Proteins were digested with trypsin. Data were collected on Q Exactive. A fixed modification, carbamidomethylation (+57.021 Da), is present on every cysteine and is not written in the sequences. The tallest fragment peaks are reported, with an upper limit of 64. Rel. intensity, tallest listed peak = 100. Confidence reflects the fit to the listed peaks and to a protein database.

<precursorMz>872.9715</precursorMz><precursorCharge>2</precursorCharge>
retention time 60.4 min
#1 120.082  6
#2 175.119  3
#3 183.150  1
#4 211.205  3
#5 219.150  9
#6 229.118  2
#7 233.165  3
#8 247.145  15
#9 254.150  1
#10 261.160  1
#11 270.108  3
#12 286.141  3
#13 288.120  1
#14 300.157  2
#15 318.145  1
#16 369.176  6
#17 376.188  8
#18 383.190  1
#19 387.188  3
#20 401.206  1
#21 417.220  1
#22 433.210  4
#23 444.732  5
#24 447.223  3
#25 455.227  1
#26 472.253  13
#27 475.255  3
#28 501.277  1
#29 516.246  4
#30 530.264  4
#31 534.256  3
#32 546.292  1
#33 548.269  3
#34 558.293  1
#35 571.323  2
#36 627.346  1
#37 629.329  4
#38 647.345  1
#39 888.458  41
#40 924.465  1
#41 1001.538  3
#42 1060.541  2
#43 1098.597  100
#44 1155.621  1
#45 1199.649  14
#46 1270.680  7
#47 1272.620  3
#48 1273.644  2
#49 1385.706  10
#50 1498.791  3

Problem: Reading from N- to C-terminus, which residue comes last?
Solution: Arginine, i.e. R.

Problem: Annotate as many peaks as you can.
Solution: 175.119 (y1 +R); 472.253 (y4 +PAE); 571.323 (y5 +V); 888.458 (y8 +PGY); 444.732 (y8^2); 1001.538 (y9 +L); 501.277 (y9^2); 1098.597 (y10 +P); 1199.649 (y11 +T); 1270.680 (y12 +A); 1385.706 (y13 +D); 1498.791 (y14 +I); 247.145 (b2 +VF); 475.255 (b4 +ID); 546.292 (b5 +A); 647.345 (b6 +T); 455.227 (y4-17); 629.329 (b6-18); 219.150 (a2); 229.118 (ID internal); 233.165 (FI-28 internal); 261.160 (FI internal); 270.108 (DAT-18 internal); 288.120 (DAT internal); 300.157 (IDA internal); 318.145 (PGY internal); 376.188 (FID internal); 401.206 (IDAT internal); 447.223 (FIDA internal); 120.082 (imm(F))

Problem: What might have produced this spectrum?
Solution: VFIDATPLPGYVPAER [very high]

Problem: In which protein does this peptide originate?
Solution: Uncharacterized protein (BruAb1_0710, Q57E49), residues 60 to 75.

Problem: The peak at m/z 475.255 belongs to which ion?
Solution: m/z 475.255 corresponds to b4, i.e. the first 4 residues (VFID), charge 1+.

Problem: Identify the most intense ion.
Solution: Ion: y10. m/z: 1098.597. Corresponds to the last 10 residues (PLPGYVPAER), charge 1+.

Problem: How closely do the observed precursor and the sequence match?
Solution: Expected m/z 872.9671; deviation +5.1 ppm.